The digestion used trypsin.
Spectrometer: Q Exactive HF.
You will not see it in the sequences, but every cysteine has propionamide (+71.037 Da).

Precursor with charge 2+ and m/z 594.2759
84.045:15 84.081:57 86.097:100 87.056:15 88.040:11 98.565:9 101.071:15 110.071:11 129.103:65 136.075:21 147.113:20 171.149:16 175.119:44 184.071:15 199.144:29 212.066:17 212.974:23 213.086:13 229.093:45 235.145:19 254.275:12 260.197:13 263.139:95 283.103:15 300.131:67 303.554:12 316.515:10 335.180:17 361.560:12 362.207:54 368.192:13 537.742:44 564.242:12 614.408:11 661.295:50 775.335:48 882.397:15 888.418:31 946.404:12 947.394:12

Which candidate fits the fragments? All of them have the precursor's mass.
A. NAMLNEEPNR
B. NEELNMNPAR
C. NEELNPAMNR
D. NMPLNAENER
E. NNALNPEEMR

The answer is E.

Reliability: firm
Peak annotations: y1 = 175.119; y4 = 564.242; y5 = 661.295; y6 = 775.335; y7 = 888.418; b2 = 229.093; b3 = 300.131; b8 = 882.397; b2-NH3 = 212.066; b3-NH3 = 283.103; a1 = 87.056; E-H2O immonium = 84.045; L/I immonium = 86.097